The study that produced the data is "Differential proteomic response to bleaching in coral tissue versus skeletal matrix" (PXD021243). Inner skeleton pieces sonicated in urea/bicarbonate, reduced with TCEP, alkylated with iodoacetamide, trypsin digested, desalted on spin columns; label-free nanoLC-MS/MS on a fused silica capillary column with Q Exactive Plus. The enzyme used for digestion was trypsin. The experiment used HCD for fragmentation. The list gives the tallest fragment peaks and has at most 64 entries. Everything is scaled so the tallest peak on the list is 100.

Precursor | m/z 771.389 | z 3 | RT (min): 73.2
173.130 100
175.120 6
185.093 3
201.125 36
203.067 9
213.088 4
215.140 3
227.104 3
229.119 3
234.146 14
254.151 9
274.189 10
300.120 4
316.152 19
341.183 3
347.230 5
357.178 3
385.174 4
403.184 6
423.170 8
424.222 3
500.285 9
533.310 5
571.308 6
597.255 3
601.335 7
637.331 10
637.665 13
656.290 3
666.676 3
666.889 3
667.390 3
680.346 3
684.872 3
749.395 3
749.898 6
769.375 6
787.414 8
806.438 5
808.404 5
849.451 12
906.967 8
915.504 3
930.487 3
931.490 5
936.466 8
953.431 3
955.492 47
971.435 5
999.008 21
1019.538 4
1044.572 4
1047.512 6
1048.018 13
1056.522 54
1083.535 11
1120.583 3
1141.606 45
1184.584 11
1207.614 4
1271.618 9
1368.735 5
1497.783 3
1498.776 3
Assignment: SIDSPDSLENIPEKWTPEVR
Posterior probability: 99%
Monoisotopic mass: 2311.1332 Da
Bonds covered: 14 of 19
Neutral mass: 2311.145 Da
Peptide ends: one end was not made by the enzyme
Residues whose order the peaks leave open: S1-I2, S7-L8, N10-I11, P12-E13, P17-E18
Marked peaks:
a2 173.130
y1 175.120
SP internal 185.093
b2 201.125
DS internal 203.067
PD internal 213.088
PE internal 227.104
ID internal 229.119
y2 274.189
DSP internal 300.120
b3 316.152
LEN internal 357.178
b4-H2O 385.174
b4 403.184
y4 500.285
y9++ 571.308
b6-H2O 597.255
y5 601.335
PDSLEN internal 656.290
y11++ 684.872
y12++ 749.395
y6 787.414
y14++ 849.451
y15++ 906.967
y7 915.504
y16++ 955.492
y17++ 999.008
y18-H2O++ 1047.512
y18-NH3++ 1048.018
y18++ 1056.522
y9 1141.606
y11 1368.735
y12 1497.783
y12 isotope 1498.776